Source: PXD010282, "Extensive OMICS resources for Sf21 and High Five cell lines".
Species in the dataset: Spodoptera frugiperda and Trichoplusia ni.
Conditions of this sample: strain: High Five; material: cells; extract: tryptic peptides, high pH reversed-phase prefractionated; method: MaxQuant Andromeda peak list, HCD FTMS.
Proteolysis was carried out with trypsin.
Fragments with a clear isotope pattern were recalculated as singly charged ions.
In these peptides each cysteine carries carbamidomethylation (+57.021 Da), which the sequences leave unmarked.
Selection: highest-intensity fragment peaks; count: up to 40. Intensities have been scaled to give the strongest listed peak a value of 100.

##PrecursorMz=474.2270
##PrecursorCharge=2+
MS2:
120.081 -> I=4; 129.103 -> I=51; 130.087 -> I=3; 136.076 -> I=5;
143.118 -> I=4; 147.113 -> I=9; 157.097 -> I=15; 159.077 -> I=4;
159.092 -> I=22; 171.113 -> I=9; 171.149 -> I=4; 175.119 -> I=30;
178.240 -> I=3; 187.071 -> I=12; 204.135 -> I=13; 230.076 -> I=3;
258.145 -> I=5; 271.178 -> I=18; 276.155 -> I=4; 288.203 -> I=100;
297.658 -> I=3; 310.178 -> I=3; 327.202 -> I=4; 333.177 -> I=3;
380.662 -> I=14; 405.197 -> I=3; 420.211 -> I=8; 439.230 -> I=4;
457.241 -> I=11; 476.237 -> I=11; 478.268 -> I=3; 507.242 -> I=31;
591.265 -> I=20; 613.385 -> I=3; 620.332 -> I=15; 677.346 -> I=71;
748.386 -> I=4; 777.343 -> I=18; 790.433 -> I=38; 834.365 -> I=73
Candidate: LGWDAEEK (almost certain)
Calculated monoisotopic mass: 946.4396 Da
Explained intensity: 38%
Backbone bonds with an ion: 7 of 7
Neutral mass: 946.439 Da
Marked peaks: 129.103 (y1-H2O), 130.087 (y1-NH3), 143.118 (a2), 147.113 (y1), 159.092 (imm W), 171.113 (b2), 258.145 (y2-H2O), 276.155 (y2), 380.662 (y6-NH3++), 405.197 (y3), 476.237 (y4), 591.265 (y5), 777.343 (y6), 834.365 (y7)